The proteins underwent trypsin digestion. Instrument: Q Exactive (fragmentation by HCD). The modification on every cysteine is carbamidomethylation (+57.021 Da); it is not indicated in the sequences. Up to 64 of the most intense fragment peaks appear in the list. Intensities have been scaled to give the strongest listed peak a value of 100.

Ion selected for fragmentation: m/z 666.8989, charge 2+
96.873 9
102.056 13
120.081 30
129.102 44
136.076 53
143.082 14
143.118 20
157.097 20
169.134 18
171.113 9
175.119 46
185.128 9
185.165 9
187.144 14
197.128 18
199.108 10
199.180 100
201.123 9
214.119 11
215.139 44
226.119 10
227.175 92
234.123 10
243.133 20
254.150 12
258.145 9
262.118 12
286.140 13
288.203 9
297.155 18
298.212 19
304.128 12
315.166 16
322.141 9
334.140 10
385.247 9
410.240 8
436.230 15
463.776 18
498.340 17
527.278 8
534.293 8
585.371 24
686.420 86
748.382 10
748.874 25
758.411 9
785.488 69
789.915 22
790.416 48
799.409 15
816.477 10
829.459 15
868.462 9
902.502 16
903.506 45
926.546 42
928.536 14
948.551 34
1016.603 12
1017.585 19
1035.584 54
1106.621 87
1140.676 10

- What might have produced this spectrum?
  ILASYVTSPLLR
Posterior probability: 99%

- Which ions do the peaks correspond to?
  y1 175.119; y2 288.203; y4 498.340; y5 585.371; y6 686.420; y7 785.488; y8 948.551; y9 1035.584; y10 1106.621; b2 227.175; b3 298.212; b4 385.247; b11-H2O 1140.676; a2 199.180; internal LA 185.128; internal VT 201.123; internal TSP 286.140; internal ASY-H2O 304.128; internal ASY 322.141; imm(Y) 136.076

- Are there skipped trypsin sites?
  Zero missed sites.

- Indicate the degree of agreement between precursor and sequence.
  Error +1.5 ppm vs. calculated m/z 666.8979.

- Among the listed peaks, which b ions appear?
  b2, b3 and b4.